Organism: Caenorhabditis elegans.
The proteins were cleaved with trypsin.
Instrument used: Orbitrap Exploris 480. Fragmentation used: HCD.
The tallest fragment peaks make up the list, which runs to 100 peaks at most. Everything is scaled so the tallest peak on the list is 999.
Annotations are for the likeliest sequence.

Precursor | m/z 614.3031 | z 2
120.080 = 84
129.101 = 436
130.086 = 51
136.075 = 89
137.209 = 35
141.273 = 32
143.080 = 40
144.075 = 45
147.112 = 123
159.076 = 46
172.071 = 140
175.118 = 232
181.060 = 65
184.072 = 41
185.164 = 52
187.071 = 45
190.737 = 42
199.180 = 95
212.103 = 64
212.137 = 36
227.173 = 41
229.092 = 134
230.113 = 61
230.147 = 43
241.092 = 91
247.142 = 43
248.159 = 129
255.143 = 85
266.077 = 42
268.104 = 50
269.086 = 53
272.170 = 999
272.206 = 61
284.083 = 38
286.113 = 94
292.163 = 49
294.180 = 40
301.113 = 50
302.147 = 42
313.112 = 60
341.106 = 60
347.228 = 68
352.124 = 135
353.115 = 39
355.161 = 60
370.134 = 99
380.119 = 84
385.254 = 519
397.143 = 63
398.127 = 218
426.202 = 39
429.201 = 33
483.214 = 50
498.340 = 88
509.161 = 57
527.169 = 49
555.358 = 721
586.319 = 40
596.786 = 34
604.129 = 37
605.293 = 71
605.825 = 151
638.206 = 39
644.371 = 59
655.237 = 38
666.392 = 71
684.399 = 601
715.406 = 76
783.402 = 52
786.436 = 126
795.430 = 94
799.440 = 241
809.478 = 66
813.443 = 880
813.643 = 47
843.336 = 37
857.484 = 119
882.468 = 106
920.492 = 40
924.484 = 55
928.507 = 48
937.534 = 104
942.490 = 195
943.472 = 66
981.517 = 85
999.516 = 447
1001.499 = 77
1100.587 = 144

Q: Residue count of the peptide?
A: Peptide length = 12 residues.

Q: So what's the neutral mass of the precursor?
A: 1226.592 Da [(m/z − 1.00728) × 2].

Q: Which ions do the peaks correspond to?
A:
  175.118 y1
  272.170 y2
  385.254 y3
  498.340 y4
  555.358 y5
  684.399 y6
  813.443 y7
  942.490 y8
  229.092 b3
  286.113 b4
  843.336 b9
  255.143 y2-NH3
  666.392 y6-H2O
  795.430 y7-H2O
  268.104 b4-H2O
  269.086 b4-NH3
  397.143 b5-H2O
  398.127 b5-NH3
  527.169 b6-NH3
  605.293 precursor-H2O++
  144.075 internal GN-CO
  159.076 internal GE-CO
  172.071 internal GN
  187.071 internal GE
  199.180 internal II-CO
  227.173 internal II
  301.113 internal NGE

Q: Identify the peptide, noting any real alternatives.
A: GGNGEEEGIIPR
Chance of being right: 99%
Also possible: none

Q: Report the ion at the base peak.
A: The identity of the m/z 272.170 peak is y2: the last 2 residues (PR), charge 1+.

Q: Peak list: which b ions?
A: b3, b4 and b9.

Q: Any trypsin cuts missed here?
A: No.